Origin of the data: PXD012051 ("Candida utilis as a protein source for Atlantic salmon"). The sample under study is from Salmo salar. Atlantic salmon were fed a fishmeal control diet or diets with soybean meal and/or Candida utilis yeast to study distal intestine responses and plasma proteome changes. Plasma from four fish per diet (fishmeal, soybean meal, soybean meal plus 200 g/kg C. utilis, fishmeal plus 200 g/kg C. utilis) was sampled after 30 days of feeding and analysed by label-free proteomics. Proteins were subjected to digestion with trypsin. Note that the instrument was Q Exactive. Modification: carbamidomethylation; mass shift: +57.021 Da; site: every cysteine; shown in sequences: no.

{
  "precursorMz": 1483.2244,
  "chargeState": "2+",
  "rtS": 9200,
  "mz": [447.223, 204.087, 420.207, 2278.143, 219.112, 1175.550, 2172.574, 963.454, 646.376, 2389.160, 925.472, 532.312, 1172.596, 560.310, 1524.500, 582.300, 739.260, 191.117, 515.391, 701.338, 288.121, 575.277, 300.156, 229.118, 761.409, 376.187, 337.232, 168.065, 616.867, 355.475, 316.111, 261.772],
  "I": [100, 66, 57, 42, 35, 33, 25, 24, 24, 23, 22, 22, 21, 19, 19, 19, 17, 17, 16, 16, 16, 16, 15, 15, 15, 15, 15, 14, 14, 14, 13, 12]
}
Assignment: FALDIQPTGEVSEYTATFAYDLLSEGK - toss-up, 60%
Measured neutral mass: 2964.434 Da
Assignments:
  420.207 y4
  646.376 y6
  761.409 y7
  219.112 b2
  447.223 b4
  560.310 b5
  925.472 b9-H2O
  191.117 a2
  532.312 a5
  288.121 int TGE
  300.156 int ALD